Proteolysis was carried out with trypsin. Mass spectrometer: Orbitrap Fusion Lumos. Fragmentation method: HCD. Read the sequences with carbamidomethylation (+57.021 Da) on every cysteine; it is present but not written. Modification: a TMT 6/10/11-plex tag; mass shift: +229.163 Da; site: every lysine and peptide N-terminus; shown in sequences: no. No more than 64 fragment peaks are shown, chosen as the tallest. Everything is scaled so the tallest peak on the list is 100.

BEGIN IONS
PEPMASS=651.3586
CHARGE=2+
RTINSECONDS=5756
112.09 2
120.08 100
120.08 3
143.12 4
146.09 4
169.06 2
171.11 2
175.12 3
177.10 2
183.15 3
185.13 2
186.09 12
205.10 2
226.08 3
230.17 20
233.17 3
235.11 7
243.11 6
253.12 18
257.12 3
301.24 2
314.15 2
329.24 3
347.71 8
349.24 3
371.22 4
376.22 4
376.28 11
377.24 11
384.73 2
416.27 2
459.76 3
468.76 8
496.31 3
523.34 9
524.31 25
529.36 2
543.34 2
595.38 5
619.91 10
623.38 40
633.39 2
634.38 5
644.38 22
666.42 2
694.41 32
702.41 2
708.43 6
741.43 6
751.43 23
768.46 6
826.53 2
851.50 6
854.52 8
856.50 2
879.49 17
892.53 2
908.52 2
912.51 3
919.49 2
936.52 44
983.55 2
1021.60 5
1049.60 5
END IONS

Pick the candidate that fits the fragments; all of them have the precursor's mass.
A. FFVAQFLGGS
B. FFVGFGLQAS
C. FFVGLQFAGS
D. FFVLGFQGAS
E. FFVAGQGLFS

It's E: FFVAGQGLFS. Matched b and y ions: 4 for A, 3 for B, 3 for C, 3 for D and 9 for E.

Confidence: confident, 99%
Fragment annotation: 253.12 = y2+, 377.24 = b1+, 524.31 = b2+, 623.38 = b3+, 694.41 = b4+, 751.43 = b5+, 879.49 = b6+, 936.52 = b7+, 1049.60 = b8+, 235.11 = y2-H2O+, 919.49 = b7-NH3+, 349.24 = a1+, 496.31 = a2+, 595.38 = a3+, 666.42 = a4+, 851.50 = a6+, 908.52 = a7+, 1021.60 = a8+, 143.12 = int VA-CO, 171.11 = int VA, 186.09 = int GQ, 243.11 = int GQG, 257.12 = int AGQ, 314.15 = int AGQG, 120.08 = imm F, 230.17 = intact tag